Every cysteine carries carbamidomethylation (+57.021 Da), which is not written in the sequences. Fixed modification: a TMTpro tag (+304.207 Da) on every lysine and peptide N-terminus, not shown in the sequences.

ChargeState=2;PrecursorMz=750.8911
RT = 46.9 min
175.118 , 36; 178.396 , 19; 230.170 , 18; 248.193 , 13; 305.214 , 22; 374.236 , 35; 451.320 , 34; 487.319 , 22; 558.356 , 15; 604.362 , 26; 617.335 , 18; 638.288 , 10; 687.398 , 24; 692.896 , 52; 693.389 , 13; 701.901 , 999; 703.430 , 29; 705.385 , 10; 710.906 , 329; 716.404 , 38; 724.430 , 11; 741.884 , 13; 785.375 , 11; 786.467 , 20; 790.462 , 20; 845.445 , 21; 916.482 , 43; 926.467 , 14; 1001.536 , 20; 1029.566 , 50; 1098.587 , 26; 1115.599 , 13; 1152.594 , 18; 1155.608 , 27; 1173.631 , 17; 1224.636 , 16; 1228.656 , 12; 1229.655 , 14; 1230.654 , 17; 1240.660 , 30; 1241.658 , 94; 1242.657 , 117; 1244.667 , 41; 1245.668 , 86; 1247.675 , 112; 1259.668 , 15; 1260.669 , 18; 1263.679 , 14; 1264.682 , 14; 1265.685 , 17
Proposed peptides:
1) S[Phospho]IAEVSQNLR | near certain, 99%
Modified residues: phosphorylation on S1; Formula: C54[13C]7H107N16[15N]2O23P; Precursor error: +0.5 ppm; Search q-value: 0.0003; Source protein: Treslin (TICRR, Q7Z2Z1); Residues: 865-874; Protein's organism: Homo sapiens; Residues the ladder does not order: S6-L9
Peak labels:
175.118 , 36 y1; 178.396 , 19 unassigned; 230.170 , 18 unassigned; 248.193 , 13 unassigned; 305.214 , 22 cleaved tag; 374.236 , 35 unassigned; 451.320 , 34 unassigned; 487.319 , 22 b2-H3PO4; 558.356 , 15 b3-H3PO4; 604.362 , 26 unassigned; 617.335 , 18 y5; 638.288 , 10 unassigned; 687.398 , 24 b4-H3PO4; 692.896 , 52 unassigned; 693.389 , 13 unassigned; 701.901 , 999 precursor-H3PO4++; 703.430 , 29 unassigned; 705.385 , 10 unassigned; 710.906 , 329 unassigned; 716.404 , 38 y6; 724.430 , 11 unassigned; 741.884 , 13 precursor-H2O++; 785.375 , 11 b4; 786.467 , 20 b5-H3PO4; 790.462 , 20 unassigned; 845.445 , 21 y7; 916.482 , 43 y8; 926.467 , 14 unassigned; 1001.536 , 20 unassigned; 1029.566 , 50 y9; 1098.587 , 26 unassigned; 1115.599 , 13 b8-H3PO4; 1152.594 , 18 unassigned; 1155.608 , 27 unassigned; 1173.631 , 17 unassigned; 1224.636 , 16 unassigned; 1228.656 , 12 unassigned; 1229.655 , 14 unassigned; 1230.654 , 17 unassigned; 1240.660 , 30 unassigned; 1241.658 , 94 unassigned; 1242.657 , 117 unassigned; 1244.667 , 41 unassigned; 1245.668 , 86 unassigned; 1247.675 , 112 unassigned; 1259.668 , 15 unassigned; 1260.669 , 18 unassigned; 1263.679 , 14 unassigned; 1264.682 , 14 unassigned; 1265.685 , 17 unassigned

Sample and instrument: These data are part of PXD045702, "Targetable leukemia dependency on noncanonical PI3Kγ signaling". Organism of origin: Homo sapiens. Conditions of this sample: extract: phosphopeptide enrichment (Fe-NTA). Protease: trypsin. The measurements used Orbitrap Fusion Lumos as the mass spectrometer and HCD for fragmentation.